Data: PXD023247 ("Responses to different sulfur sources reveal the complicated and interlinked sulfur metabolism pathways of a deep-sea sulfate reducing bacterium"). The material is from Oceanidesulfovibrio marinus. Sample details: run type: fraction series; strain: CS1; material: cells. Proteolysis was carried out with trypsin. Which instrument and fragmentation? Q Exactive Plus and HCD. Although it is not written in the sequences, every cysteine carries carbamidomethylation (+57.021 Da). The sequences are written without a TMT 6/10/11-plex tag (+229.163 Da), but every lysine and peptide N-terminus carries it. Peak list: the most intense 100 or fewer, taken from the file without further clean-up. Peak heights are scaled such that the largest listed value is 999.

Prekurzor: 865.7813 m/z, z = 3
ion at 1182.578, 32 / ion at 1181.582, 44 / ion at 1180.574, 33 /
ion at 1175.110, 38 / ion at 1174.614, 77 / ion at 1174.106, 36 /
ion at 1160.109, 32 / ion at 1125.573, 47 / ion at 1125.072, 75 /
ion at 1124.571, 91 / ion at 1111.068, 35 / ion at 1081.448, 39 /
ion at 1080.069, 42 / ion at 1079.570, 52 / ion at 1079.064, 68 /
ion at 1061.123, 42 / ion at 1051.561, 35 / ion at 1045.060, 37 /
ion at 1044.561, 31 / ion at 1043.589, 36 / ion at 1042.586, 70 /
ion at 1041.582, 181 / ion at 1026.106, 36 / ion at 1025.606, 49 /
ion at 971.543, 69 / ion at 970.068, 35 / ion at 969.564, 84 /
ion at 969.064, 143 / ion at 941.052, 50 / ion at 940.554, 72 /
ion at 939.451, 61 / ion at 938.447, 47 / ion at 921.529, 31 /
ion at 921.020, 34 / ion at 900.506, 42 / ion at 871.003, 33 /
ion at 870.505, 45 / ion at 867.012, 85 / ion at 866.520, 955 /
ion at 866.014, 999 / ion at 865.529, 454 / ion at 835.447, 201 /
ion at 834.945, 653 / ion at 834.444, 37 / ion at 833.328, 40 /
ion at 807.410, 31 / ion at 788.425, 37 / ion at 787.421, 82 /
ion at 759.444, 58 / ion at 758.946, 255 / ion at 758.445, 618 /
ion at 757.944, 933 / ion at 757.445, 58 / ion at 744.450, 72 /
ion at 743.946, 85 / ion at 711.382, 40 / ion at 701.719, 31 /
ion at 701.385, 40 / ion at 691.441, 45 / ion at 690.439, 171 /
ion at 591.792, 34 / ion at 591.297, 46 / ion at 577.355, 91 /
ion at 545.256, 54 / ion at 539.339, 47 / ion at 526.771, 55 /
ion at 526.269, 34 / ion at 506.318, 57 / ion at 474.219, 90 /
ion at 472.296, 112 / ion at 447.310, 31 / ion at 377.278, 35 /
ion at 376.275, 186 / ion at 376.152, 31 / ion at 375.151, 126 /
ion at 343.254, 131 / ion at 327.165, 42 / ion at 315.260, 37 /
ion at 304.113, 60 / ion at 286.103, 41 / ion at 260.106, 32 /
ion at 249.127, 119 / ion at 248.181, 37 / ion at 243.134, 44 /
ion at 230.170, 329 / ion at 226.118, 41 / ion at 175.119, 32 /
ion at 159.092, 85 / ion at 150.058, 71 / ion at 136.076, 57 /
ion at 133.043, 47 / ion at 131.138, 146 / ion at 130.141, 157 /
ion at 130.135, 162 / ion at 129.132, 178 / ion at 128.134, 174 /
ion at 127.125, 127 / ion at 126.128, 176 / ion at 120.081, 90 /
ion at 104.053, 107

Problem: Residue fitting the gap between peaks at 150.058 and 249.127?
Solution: A gap of 99.069 fits valine (V), residue mass 99.068.

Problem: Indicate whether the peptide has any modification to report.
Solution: Modifications to report: none.

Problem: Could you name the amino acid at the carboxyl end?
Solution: Methionine (M)

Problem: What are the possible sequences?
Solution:
1. LEPSMIAWKPQTSCCVVM	0.99

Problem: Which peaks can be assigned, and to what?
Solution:
m/z 104.053: imm(M)
m/z 126.128: reporter ion
m/z 127.125: reporter ion
m/z 128.134: reporter ion
m/z 129.132: reporter ion
m/z 130.135: reporter ion
m/z 130.141: reporter ion
m/z 131.138: reporter ion
m/z 133.043: imm(C(cam))
m/z 150.058: y1
m/z 159.092: imm(W)
m/z 230.170: whole tag
m/z 249.127: y2
m/z 315.260: a1
m/z 327.165: int. PQT
m/z 343.254: b1
m/z 472.296: b2
m/z 757.944: b9++
m/z 758.445: b9++ iso1
m/z 758.946: b9++ iso2
m/z 759.444: b9++ iso3
m/z 787.421: b5
m/z 788.425: b5 iso1
m/z 870.505: b11++
m/z 871.003: b11++ iso1
m/z 900.506: b6
m/z 921.020: b12++
m/z 921.529: b12++ iso1
m/z 971.543: b7
m/z 1044.561: b14++
m/z 1045.060: b14++ iso1
m/z 1081.448: y9
m/z 1124.571: b15++
m/z 1125.072: b15++ iso1
m/z 1125.573: b15++ iso2
m/z 1174.106: b16++
m/z 1174.614: b16++ iso1
m/z 1175.110: b16++ iso2

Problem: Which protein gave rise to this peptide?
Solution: Phosphoribosylamine--glycine ligase (purD, A0ABX6NHR4), residues 316 to 333.

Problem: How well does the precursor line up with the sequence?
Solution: Theoretical m/z = 865.7784, thus error = +3.3 ppm.

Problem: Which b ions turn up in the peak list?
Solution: b1, b2, b5, b6, b7, b9, b11, b12, b14, b15 and b16.

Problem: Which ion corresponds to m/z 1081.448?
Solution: Ion: y9. m/z: 1081.448. Corresponds to the last 9 residues (PQTSCCVVM), charge 1+.